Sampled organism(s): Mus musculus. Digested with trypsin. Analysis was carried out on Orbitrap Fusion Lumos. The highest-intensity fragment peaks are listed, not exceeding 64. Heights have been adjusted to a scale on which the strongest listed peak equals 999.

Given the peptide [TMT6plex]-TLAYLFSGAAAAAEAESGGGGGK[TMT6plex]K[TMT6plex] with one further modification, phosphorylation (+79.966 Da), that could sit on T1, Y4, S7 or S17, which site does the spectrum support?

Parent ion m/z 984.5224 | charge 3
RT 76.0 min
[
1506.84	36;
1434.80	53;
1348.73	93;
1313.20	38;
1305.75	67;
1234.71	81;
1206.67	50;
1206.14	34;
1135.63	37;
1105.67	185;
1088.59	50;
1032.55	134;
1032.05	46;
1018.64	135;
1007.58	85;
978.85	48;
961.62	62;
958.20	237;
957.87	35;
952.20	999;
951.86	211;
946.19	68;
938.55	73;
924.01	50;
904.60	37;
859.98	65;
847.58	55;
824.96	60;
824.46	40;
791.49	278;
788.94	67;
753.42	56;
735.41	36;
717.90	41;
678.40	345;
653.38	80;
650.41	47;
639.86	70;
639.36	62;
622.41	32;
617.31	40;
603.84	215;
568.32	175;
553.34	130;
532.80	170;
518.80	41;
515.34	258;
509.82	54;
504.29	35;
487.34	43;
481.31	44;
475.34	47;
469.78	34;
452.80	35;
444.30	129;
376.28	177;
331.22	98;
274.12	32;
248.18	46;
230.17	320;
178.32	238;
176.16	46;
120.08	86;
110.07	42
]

Localized to S7: [TMT6plex]-TLAYLFS[Phospho]GAAAAAEAESGGGGGK[TMT6plex]K[TMT6plex]. A fit to b4 at 678.40, b5 at 791.49 and b6 at 938.55 is obtained with S7 and not with Y4. The modification must be on S7, not on T1, to fit b3 at 515.34, b4 at 678.40 and b5 at 791.49. A fit to y8 2+ at 553.34, y8 at 1105.67 and y9 at 1234.71 is obtained with S7 and not with S17.

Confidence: almost certain, 99%
Peak labels:
ion	m/z
imm F	120.08
cleaved tag	230.17
b1	331.22
y1	376.28
b2	444.30
y5 2+	452.80
y6 2+	481.31
a3	487.34
y7 2+	509.82
b3	515.34
y8 2+	553.34
a4	650.41
y10 2+	653.38
b4	678.40
y11 2+	717.90
y12 2+	753.42
y13 2+	788.94
b5	791.49
y14 2+	824.46
y14 2+ 13C	824.96
y4	847.58
y15 2+	859.98
y5	904.60
y17 2+	924.01
b6	938.55
p-H3PO4 3+	951.86
y6	961.62
p-NH3 3+	978.85
b7-H3PO4	1007.58
y7	1018.64
y19-H3PO4 2+	1032.05
y20-H3PO4 2+	1088.59
y8	1105.67
b9-H3PO4	1135.63
b10-H3PO4	1206.67
y9	1234.71
y10	1305.75
y11	1434.80